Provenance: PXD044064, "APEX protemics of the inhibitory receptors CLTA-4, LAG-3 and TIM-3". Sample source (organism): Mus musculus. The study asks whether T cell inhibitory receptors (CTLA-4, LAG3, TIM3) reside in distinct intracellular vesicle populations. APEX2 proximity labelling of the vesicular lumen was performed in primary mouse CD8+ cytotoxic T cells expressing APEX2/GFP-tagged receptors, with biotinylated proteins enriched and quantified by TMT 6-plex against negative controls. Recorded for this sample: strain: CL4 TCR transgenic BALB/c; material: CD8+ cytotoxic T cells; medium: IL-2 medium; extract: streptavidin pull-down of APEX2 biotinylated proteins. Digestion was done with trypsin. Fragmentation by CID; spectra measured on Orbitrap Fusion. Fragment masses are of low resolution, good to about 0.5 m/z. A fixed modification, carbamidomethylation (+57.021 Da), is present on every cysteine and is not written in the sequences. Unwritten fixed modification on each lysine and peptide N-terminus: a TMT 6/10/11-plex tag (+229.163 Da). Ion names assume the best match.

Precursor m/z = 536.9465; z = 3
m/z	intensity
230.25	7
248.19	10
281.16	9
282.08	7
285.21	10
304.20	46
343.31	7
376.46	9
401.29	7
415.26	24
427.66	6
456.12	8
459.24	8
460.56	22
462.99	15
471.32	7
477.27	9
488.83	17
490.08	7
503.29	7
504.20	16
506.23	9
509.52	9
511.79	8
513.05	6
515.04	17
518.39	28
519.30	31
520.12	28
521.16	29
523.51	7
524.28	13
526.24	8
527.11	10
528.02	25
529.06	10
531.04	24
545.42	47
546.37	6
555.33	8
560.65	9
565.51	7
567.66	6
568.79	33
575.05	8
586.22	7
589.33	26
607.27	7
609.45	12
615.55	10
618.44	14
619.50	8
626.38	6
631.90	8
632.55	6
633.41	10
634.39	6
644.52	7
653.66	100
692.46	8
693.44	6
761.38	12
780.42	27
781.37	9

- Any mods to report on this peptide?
  No reportable modification.

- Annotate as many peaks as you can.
  304.20: y2 | 401.29: y3-H2O | 415.26: b5++ | 459.24: y7++ | 488.83: b6++ | 503.29: y4-NH3 | 545.42: b3 or b7++ | 633.41: y5 | 653.66: b9++ | 692.46: b4 | 780.42: y6 | 781.37: y6 13C

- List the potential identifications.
  TVDFHFLTDER
Certainty: 0.99

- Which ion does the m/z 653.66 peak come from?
  You are looking at b9++ at m/z 653.66, which corresponds to the first 9 residues (TVDFHFLTD), charge 2+.

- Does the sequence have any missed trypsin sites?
  Missed sites: 0.

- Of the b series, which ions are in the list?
  b4, b5, b6 and b9.